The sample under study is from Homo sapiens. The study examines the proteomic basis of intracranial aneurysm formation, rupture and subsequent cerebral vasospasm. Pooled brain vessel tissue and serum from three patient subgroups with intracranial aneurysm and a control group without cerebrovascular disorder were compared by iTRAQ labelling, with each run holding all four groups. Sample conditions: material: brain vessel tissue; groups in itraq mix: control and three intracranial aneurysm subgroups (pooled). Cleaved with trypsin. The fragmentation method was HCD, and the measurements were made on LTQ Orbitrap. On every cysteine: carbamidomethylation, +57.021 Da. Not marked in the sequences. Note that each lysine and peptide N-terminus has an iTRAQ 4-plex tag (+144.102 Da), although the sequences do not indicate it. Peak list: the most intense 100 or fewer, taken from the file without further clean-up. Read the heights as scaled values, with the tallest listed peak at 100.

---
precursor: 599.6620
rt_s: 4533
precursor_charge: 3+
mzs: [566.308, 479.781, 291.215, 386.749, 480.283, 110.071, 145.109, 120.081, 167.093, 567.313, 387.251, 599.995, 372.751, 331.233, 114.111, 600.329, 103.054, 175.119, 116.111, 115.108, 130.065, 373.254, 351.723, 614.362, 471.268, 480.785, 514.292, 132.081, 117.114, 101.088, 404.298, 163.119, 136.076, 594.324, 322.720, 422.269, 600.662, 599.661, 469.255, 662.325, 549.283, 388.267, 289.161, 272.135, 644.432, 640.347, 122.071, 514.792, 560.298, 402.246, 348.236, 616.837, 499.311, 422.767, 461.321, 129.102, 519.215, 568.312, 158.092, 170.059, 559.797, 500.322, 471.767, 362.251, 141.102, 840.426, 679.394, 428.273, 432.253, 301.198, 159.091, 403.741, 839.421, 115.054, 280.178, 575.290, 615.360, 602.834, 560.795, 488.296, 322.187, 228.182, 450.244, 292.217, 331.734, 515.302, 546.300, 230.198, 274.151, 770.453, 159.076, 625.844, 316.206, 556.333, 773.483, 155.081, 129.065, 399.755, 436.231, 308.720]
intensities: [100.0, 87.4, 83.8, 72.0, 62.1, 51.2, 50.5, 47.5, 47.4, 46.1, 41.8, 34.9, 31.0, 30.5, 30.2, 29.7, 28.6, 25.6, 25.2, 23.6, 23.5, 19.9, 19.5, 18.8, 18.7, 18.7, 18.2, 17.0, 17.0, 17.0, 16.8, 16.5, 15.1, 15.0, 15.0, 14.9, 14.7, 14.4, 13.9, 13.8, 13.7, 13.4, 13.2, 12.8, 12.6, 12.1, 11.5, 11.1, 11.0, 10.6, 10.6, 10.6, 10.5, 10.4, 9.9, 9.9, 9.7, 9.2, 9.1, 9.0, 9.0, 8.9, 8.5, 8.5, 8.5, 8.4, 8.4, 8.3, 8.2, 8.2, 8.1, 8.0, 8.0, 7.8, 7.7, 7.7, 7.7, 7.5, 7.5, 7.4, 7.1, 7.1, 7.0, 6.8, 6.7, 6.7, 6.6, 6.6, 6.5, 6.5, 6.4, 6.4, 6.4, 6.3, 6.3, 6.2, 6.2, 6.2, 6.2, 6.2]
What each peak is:
| m/z | ion |
|---|---|
| 175.119 | y1 +R |
| 322.187 | y2 +F |
| 469.255 | y3 +F |
| 566.308 | y4 +P |
| 679.394 | y5 +I |
| 839.421 | y6 +C |
| 644.432 | b3 +IKN |
| 322.720 | b3 2+ |
| 386.749 | b4 2+ +Q |
| 422.269 | b5 2+ +A |
| 479.781 | b6 2+ +D |
| 559.797 | b7 2+ +C |
| 158.092 | y1-NH3 |
| 549.283 | y4-NH3 |
| 471.268 | b6-NH3 2+ |
| 230.198 | a1 |
| 599.661 | p 3+ |
| 515.302 | internal KNQ |
| 120.081 | imm(F) |
| 145.109 | tag ion |
| 114.111 | tag reporter |
| 115.108 | tag reporter |
| 116.111 | tag reporter |
| 117.114 | tag reporter |
| 387.251 | b4 2+ isotope |
| 422.767 | b5 2+ isotope |
| 471.767 | b6-NH3 2+ isotope |
| 480.283 | b6 2+ isotope |
| 480.785 | b6 2+ 2nd isotope |
| 560.298 | b7 2+ isotope |
| 560.795 | b7 2+ 2nd isotope |
| 567.313 | y4 isotope |
| 568.312 | y4 2nd isotope |
| 840.426 | y6 isotope |
Top candidate: IKNQADCIPFFR, very high
PTMs: only the fixed ones | Precursor error: -0.3 ppm | Backbone bonds with an ion: 9 of 11 | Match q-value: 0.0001 | Protein's organism: Homo sapiens | Neutral mass: 1795.964 Da | Stretches of unproven order: I1-N3